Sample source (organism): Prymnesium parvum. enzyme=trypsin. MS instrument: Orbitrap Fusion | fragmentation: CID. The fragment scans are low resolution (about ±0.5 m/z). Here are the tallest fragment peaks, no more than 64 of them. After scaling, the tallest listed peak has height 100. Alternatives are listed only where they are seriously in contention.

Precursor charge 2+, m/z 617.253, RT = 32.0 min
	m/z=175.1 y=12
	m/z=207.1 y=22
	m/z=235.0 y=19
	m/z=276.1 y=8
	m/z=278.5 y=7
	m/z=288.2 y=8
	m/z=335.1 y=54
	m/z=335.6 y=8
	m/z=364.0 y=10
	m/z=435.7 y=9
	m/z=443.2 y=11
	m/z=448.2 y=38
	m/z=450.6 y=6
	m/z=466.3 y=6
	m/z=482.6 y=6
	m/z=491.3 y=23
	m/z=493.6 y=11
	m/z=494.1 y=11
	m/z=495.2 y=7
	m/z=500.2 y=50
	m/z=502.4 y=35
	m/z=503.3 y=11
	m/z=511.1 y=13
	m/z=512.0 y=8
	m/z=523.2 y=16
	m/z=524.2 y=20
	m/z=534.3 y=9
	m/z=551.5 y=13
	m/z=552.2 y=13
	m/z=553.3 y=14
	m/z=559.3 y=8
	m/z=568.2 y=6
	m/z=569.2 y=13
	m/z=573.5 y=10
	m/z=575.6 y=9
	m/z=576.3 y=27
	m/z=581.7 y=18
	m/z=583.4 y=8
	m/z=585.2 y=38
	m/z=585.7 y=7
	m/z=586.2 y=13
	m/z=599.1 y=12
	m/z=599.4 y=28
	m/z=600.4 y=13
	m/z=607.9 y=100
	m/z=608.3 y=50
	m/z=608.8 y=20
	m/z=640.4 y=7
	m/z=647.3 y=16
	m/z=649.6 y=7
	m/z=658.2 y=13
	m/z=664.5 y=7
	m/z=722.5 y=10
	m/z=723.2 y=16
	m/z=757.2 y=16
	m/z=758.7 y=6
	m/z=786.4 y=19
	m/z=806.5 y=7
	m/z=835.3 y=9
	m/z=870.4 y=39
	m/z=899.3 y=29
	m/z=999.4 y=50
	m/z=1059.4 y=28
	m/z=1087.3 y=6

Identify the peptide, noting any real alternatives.
AYEM(+15.99)M(+15.99)QLC(+57.02)R [99%]

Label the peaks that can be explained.
175.1 y1; 207.1 a2; 235.0 b2; 335.1 y2; 364.0 b3; 435.7 y6(2+); 448.2 y3; 500.2 y7(2+); 511.1 b4; 559.3 y4-NH3; 576.3 y4; 581.7 y8(2+); 607.9 prec-H2O(2+); 658.2 b5; 723.2 y5; 786.4 b6; 870.4 y6; 899.3 b7; 999.4 y7; 1059.4 b8

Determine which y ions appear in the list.
y1, y2, y3, y4, y5, y6, y7 and y8.

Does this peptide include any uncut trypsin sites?
Zero missed sites.

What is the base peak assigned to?
Identity of m/z 607.9: prec-H2O(2+) - the whole peptide after loss of water.